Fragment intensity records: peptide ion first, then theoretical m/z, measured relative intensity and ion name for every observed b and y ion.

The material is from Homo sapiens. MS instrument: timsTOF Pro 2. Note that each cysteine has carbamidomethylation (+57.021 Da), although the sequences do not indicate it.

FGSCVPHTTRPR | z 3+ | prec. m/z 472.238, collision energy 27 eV
1) 432.744;87.7 y7++
2) 482.278;100.0 y8++
3) 529.320;58.5 y4
4) 562.293;59.4 y9++
5) 605.809;67.9 y10++
6) 634.320;76.4 y11++
7) 767.427;74.5 y6
8) 864.480;17.0 y7

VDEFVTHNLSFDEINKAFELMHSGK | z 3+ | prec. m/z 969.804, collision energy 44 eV
1) 344.145;89.7 b3
2) 491.214;59.8 b4
3) 574.300;70.1 y10++
4) 590.282;59.8 b5
5) 672.350;57.0 y6
6) 702.825;81.3 b12++
7) 801.392;100.0 y7
8) 948.461;86.0 y8
9) 983.491;99.1 y17++
10) 1019.498;58.9 y9
11) 1040.512;39.3 y18++
12) 1109.042;83.2 y19++
13) 1118.531;86.0 b19++
14) 1142.548;22.4 b10
15) 1147.593;37.4 y10
16) 1159.565;67.3 y20++
17) 1209.099;57.0 y21++
18) 1240.594;19.6 b21++
19) 1261.636;49.5 y11
20) 1374.720;27.1 y12
21) 1381.150;51.4 b24++
22) 1404.643;47.7 b12
23) 1404.668;38.3 y24++
24) 1533.686;69.1 b13

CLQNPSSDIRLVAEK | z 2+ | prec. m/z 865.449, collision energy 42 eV
1) 274.122;57.8 b2
2) 276.155;92.2 y2
3) 402.181;100.0 b3
4) 516.224;44.4 b4
5) 613.276;37.8 b5
6) 828.530;22.2 y7
7) 943.557;10.0 y8
8) 1030.589;10.0 y9
9) 1117.621;60.0 y10
10) 1214.674;96.7 y11
11) 1328.717;26.7 y12
12) 1456.775;12.2 y13

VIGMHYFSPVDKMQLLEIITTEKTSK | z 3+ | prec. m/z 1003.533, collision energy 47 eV
1) 270.181;50.5 b3
2) 335.193;100.0 y3
3) 463.287;100.0 y4
4) 538.281;64.7 b5
5) 592.330;45.7 y5
6) 688.406;82.9 y12++
7) 693.378;46.7 y6
8) 701.344;41.9 b6
9) 752.435;80.0 y13++
10) 753.368;70.5 b13++
11) 794.425;67.6 y7
12) 817.955;71.4 y14++
13) 848.412;88.6 b7
14) 882.003;92.4 y15++
15) 907.509;90.5 y8
16) 930.481;48.6 b16++
17) 935.444;81.9 b8
18) 995.002;81.0 b17++
19) 1020.594;60.0 y9
20) 1032.497;37.1 b9
21) 1037.577;65.7 y18++
22) 1051.544;78.1 b18++
23) 1131.566;46.7 b10
24) 1149.636;55.2 y10
25) 1236.159;97.1 y21++
26) 1246.593;40.9 b11
27) 1262.720;48.6 y11
28) 1337.703;53.3 b23++
29) 1374.688;80.0 b12
30) 1375.804;47.6 y12
31) 1634.903;51.4 y14

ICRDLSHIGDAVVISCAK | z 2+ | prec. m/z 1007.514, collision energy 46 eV
1) 465.213;69.0 y4
2) 545.250;100.0 b4
3) 578.297;45.2 y5
4) 677.365;71.4 y6
5) 745.366;59.5 b6
6) 776.433;66.7 y7
7) 847.471;76.2 y8
8) 882.425;92.9 b7
9) 995.509;56.0 b8
10) 1019.519;56.0 y10
11) 1132.603;65.5 y11
12) 1167.557;58.3 b10
13) 1436.731;58.3 b13
14) 1549.816;78.6 b14

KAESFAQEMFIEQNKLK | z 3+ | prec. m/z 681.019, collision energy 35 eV
1) 329.182;38.8 b3
2) 436.764;49.7 y7++
3) 446.214;19.1 b8++
4) 502.335;17.5 y4
5) 510.298;79.2 y8++
6) 511.734;48.1 b9++
7) 563.282;38.3 b5
8) 575.818;37.2 y9++
9) 585.268;27.3 b10++
10) 630.393;38.8 y5
11) 634.320;68.3 b6
12) 640.339;42.6 y10++
13) 739.887;33.3 y12++
14) 759.436;76.0 y6
15) 762.378;60.6 b7
16) 770.361;34.4 b13++
17) 813.421;44.3 y13++
18) 827.383;42.6 b14++
19) 856.937;8.7 y14++
20) 872.520;100.0 y7
21) 891.421;40.4 b8
22) 891.430;38.3 b15++
23) 921.459;42.1 y15++
24) 947.972;26.8 b16++
25) 956.977;35.0 y16++
26) 1019.588;27.3 y8
27) 1022.461;57.4 b9
28) 1150.629;32.3 y9
29) 1169.530;36.1 b10
30) 1279.672;21.3 y10
31) 1282.614;29.0 b11
32) 1411.656;47.0 b12
33) 1539.715;25.7 b13

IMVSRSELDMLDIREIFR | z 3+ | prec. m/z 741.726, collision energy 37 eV
1) 322.187;73.2 y2
2) 417.253;50.3 y6++
3) 474.767;65.4 y7++
4) 516.263;69.3 b9++
5) 531.309;45.8 y8++
6) 564.314;49.0 y4
7) 587.333;33.3 b5
8) 596.829;100.0 y9++
9) 638.325;56.9 b11++
10) 695.839;48.4 b12++
11) 710.884;44.4 y11++
12) 720.415;34.6 y5
13) 775.406;53.6 y12++
14) 803.408;54.9 b7
15) 894.953;32.7 b15++
16) 948.526;30.7 y7
17) 951.495;57.5 b16++
18) 1031.519;41.2 b9
19) 1390.671;52.9 b12

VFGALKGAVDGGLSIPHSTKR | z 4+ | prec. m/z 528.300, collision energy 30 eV
1) 247.144;37.5 b2
2) 363.206;48.3 y6++
3) 404.262;43.8 y3
4) 419.748;67.6 y7++
5) 491.294;47.7 y4
6) 519.806;60.2 y9++
7) 548.317;27.8 y10++
8) 576.828;15.9 y11++
9) 628.353;39.8 y5
10) 634.341;43.2 y12++
11) 673.403;33.5 b7
12) 683.875;56.8 y13++
13) 719.394;40.3 y14++
14) 725.405;100.0 y6
15) 744.440;49.4 b8
16) 747.905;54.0 y15++
17) 811.952;38.6 y16++
18) 838.489;37.5 y7
19) 843.509;18.2 b9
20) 868.494;5.7 y17++
21) 925.521;10.2 y8
22) 932.524;22.2 y19++
23) 958.536;35.2 b10
24) 1072.579;5.1 b12

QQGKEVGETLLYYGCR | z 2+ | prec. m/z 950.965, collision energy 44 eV
1) 392.171;50.4 y3
2) 555.234;68.7 y4
3) 670.352;41.2 b6
4) 718.298;100.0 y5
5) 856.416;48.9 b8
6) 1644.805;35.1 y14

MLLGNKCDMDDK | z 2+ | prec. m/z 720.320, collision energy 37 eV
1) 245.132;51.4 b2
2) 262.140;81.3 y2
3) 377.167;53.3 y3
4) 623.234;49.5 y5
5) 657.375;48.6 b6
6) 783.265;100.0 y6
7) 911.360;39.3 y7
8) 932.433;10.3 b8
9) 1025.403;56.1 y8
10) 1063.473;81.3 b9
11) 1082.424;46.7 y9
12) 1178.500;84.1 b10
13) 1195.508;67.3 y10
14) 1293.527;42.1 b11

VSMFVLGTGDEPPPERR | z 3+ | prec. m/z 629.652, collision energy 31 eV
1) 318.148;36.7 b3
2) 376.214;68.4 y6++
3) 440.735;62.6 y7++
4) 465.217;39.6 b4
5) 498.249;100.0 y8++
6) 564.285;38.8 b5
7) 577.283;61.1 y10++
8) 605.794;25.9 y11++
9) 654.368;50.3 y5
10) 662.336;56.8 y12++
11) 677.369;38.8 b6
12) 711.870;89.9 y13++
13) 734.391;42.5 b7
14) 751.421;33.1 y6
15) 785.405;68.4 y14++
16) 850.925;56.1 y15++
17) 880.464;32.4 y7
18) 894.441;51.1 y16++